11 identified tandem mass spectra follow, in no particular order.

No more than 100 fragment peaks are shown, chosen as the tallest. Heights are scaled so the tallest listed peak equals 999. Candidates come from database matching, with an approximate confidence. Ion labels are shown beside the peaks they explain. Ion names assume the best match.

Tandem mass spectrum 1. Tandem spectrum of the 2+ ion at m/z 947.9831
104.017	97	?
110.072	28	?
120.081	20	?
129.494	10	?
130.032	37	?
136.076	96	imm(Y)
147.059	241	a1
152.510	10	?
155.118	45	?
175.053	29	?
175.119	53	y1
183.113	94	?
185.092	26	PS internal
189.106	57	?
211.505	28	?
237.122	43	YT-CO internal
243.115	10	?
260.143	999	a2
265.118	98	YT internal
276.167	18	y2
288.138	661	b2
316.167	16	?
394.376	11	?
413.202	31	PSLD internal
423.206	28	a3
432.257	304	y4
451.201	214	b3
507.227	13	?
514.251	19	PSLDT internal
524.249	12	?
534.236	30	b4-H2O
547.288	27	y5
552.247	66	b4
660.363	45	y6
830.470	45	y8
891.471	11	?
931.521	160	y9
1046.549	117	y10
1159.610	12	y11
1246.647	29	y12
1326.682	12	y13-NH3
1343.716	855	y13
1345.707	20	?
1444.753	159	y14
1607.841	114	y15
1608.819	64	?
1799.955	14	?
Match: C[+71.0371]IYTPSLDTGILDGVTR, 90%
Source protein: Aminodeoxychorismate lyase (pabC, P28821)
Position in protein: 192-208

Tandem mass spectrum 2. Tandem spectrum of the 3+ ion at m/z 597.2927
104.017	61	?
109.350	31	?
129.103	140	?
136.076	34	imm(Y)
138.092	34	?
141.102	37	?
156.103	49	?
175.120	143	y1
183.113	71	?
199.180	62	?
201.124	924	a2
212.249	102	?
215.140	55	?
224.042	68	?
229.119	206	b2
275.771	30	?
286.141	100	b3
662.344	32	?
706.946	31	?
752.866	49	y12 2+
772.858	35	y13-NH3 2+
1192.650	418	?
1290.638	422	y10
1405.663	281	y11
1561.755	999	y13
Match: DLGVDYC[+71.0371]VIGHSERR, 90%
Source protein: Triosephosphate isomerase (tpiA, P27876)
Position in protein: 85-99

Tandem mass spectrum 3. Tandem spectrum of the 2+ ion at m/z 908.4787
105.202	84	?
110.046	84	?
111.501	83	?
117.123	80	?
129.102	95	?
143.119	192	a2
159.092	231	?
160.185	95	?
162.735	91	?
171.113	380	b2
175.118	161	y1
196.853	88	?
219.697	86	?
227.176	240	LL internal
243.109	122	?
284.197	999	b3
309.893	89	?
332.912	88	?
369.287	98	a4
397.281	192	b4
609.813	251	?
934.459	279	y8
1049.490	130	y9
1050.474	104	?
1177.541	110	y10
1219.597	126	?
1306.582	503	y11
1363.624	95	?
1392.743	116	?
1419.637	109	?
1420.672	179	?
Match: AVLLIEQDGPFETVER, 99%
Source protein: Glycolate oxidase subunit GlcD (glcD, P94535)
Position in protein: 275-290

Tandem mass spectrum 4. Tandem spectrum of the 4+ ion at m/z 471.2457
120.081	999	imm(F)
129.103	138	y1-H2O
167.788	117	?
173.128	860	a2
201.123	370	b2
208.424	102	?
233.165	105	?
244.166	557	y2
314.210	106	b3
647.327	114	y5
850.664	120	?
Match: SLLFSQLGGAFNHEHPK, 90%
Source protein: UDP-N-acetylmuramoyl-L-alanyl-D-glutamate--2,6-diaminopimelate ligase (murE, Q03523)
Position in protein: 219-235

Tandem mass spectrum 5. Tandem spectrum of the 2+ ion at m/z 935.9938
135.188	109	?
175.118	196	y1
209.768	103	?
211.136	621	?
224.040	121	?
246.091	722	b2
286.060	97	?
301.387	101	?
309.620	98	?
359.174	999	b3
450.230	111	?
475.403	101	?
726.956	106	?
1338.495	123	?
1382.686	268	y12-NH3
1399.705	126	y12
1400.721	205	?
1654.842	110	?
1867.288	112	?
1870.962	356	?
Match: MNLIPTVIEQTNRGER, 90%
Source protein: ATP-dependent Clp protease proteolytic subunit (clpP, P80244)
Position in protein: 1-16

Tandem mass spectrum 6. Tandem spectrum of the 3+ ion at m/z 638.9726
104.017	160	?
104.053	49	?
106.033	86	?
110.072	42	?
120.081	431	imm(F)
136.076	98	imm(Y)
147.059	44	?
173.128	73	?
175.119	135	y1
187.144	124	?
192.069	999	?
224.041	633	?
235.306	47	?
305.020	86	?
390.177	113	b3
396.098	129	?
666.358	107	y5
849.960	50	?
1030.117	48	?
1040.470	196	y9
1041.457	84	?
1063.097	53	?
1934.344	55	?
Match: FQNLC[+71.0371]VVGDSDQSIYR, 90%
Source protein: ATP-dependent DNA helicase PcrA (pcrA, O34580)
Position in protein: 243-258

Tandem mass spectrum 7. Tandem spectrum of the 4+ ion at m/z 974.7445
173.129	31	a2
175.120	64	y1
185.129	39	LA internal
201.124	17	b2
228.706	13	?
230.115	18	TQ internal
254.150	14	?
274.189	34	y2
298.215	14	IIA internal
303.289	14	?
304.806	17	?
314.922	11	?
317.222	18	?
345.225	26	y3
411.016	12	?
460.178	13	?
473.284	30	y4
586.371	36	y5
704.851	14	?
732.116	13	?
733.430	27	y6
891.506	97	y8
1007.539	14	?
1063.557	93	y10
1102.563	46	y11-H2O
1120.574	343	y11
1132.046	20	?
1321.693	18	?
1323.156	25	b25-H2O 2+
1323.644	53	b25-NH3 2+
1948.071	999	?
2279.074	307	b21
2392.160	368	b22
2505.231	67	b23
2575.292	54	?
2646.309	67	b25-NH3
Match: SLTQLAEEHGFTVVNQHSDANIIASIGGDGTFLQAVR, 90%
Source protein: NAD kinase 2 (nadK2, O34934)
Position in protein: 24-60

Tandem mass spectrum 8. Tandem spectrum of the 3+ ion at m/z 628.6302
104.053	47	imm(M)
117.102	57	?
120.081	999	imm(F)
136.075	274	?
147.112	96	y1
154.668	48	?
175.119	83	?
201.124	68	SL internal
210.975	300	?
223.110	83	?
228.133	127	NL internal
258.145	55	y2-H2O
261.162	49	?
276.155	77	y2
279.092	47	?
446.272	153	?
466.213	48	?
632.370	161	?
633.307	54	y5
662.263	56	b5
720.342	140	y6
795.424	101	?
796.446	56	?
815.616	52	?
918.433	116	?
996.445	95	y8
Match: C[+71.0371]NLEMILFESLEDEK, 90%
Source protein: Glutamate synthase [NADPH] large chain (gltA, P39812)
Position in protein: 1417-1431

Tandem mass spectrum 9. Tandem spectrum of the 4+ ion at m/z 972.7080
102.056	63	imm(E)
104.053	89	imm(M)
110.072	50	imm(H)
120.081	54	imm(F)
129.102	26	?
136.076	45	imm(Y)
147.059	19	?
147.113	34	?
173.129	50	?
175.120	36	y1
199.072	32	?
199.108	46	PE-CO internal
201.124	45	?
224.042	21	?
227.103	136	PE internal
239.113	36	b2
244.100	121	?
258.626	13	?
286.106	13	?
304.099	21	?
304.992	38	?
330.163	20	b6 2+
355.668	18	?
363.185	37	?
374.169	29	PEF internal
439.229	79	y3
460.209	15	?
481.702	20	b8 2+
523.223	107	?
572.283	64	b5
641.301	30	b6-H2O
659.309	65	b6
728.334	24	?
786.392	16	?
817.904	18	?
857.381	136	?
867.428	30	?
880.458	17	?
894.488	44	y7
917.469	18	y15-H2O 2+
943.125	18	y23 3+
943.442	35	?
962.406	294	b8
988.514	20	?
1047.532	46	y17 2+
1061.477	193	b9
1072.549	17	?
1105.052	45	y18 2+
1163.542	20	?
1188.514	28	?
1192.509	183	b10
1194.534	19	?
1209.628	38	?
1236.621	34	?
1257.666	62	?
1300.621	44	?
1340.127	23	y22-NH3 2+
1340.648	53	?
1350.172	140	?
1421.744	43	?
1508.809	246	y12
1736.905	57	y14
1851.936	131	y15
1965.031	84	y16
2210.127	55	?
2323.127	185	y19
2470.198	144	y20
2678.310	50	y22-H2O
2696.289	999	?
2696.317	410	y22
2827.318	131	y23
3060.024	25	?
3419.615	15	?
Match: HTSFVSC[+71.0371]EVMPEFNDEIDIDIRTEDIKVDTYR, 90%
Source protein: Peptide chain release factor 2 (prfB, P28367)
Position in protein: 213-244

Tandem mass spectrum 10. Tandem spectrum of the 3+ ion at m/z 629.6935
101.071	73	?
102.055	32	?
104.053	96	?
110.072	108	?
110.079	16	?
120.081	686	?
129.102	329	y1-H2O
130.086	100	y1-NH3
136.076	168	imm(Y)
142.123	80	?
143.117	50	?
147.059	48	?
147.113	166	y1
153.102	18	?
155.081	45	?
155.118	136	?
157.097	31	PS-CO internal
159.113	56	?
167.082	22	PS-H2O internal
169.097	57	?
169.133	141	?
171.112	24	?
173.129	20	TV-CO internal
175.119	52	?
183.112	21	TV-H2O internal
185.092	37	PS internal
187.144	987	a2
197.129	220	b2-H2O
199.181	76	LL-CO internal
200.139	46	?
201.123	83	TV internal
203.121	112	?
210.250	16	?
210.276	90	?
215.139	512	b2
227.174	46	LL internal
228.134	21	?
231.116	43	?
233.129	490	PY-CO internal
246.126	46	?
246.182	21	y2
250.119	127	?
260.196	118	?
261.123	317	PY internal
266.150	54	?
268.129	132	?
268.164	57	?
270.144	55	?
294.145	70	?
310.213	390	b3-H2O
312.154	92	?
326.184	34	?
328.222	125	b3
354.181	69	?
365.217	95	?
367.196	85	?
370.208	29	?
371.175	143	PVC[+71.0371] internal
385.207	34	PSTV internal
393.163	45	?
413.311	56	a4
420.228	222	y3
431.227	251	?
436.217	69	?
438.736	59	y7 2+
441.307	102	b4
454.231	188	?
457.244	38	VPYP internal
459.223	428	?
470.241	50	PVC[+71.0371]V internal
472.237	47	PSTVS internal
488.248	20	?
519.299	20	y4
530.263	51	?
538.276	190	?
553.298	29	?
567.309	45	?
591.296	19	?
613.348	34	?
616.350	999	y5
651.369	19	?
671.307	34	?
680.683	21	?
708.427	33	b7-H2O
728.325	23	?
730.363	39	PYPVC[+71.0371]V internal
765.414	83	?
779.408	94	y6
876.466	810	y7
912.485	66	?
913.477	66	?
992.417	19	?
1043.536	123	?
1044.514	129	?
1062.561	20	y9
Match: LTLLPSTVSVPYPVC[+71.0371]VK, 90%
Source protein: 6-phosphogluconolactonase (pgl, O34499)
Position in protein: 328-344

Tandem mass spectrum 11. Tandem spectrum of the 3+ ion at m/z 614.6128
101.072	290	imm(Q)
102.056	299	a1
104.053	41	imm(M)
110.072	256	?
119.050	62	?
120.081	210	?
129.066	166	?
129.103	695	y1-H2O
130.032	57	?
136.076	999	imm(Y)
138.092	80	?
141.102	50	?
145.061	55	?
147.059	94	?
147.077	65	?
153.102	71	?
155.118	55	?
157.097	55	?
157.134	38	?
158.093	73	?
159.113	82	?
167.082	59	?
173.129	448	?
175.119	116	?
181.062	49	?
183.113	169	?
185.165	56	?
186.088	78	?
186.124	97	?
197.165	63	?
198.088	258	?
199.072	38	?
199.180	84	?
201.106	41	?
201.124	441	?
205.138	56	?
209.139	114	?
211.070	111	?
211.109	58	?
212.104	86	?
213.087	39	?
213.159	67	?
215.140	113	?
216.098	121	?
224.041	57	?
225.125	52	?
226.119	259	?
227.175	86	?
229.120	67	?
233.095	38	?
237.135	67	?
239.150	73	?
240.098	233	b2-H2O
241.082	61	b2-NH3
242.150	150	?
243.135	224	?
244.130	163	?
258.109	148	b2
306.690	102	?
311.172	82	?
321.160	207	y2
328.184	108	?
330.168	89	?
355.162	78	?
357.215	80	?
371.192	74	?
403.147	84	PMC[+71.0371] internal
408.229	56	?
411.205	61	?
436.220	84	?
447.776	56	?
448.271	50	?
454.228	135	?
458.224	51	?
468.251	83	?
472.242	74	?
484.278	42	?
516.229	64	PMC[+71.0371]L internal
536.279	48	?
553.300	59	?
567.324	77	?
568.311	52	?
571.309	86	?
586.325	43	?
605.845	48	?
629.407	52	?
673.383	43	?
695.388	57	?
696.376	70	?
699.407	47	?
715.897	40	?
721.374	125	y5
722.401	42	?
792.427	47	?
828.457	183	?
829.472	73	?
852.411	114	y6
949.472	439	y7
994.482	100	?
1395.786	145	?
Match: EQEQTNYPMC[+71.0371]LLC[+71.0371]K, 90%
Source protein: Galactose-1-phosphate uridylyltransferase (galT, P39575)
Position in protein: 169-182

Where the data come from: Sample origin: Bacillus subtilis subsp. subtilis str. 168. The protease here was trypsin. Instrument used: Q Exactive.